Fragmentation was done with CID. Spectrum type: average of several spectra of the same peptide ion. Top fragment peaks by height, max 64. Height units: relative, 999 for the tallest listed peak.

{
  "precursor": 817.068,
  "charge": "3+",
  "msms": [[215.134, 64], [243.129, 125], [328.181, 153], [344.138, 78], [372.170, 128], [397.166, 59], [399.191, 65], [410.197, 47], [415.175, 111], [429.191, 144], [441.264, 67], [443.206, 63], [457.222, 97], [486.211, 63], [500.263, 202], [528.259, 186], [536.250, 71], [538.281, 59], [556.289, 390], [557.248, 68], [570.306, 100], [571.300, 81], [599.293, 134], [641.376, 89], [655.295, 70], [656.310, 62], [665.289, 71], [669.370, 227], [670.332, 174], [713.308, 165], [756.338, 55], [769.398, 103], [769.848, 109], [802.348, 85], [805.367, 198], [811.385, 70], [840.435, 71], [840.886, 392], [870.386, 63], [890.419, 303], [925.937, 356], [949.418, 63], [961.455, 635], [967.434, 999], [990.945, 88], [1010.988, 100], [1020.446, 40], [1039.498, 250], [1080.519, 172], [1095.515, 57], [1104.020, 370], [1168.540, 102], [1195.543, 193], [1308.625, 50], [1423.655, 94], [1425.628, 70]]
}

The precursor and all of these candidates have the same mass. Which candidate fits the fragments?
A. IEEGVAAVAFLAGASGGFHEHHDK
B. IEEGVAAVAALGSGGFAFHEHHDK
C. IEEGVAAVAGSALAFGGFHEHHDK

Option: B; peptide: IEEGVAAVAALGSGGFAFHEHHDK.

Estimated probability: 0.99
Marked peaks:
a2	215.134
b2	243.129
b3	372.170
y3	399.191
EEGV internal	415.175
b4	429.191
a5	500.263
b5	528.259
y4	536.250
a6	571.300
b6	599.293
y5	665.289
b7	670.332
y13(2+)	713.308
b8	769.398
y14(2+)	769.848
y6	802.348
y15(2+)	805.367
parent-NH3(3+)	811.385
b9	840.435
y16(2+)	840.886
y17(2+)	890.419
y18(2+)	925.937
y7	949.418
y19(2+)	961.455
y20(2+)	1010.988
y8	1020.446
y21(2+)	1039.498
y22-NH3(2+)	1095.515
y22(2+)	1104.020
y23(2+)	1168.540